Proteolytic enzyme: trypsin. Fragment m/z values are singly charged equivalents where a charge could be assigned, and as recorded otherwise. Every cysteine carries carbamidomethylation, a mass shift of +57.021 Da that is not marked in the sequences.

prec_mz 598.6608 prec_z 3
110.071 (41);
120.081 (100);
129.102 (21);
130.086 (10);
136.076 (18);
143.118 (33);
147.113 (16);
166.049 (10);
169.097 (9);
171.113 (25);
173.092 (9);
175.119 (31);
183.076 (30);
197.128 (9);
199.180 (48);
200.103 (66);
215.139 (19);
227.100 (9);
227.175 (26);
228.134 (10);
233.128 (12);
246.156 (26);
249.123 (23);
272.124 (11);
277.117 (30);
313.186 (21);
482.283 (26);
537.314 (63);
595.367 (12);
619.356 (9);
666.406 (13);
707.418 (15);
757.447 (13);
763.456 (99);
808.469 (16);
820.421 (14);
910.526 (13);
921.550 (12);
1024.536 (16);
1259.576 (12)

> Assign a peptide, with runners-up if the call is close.
AQLLTDQNFPAIGIHR
Match confidence: high, 99%

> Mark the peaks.
110.07 (imm. H), 120.08 (imm. F), 143.12 (int(IG-CO)), 169.10 (int(PA)), 171.11 (int(IG)), 175.12 (y1+), 183.08 (b2-NH3+), 197.13 (int(LT-H2O)), 199.18 (int(LL-CO)), 200.10 (b2+), 215.14 (int(LT)), 227.18 (int(LL)), 313.19 (b3+), 482.28 (y4+), 595.37 (y5+), 666.41 (y6+), 763.46 (y7+), 910.53 (y8+)

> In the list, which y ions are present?
y1, y4, y5, y6, y7 and y8.

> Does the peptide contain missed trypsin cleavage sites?
No, none.

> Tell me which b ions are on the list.
b2 and b3.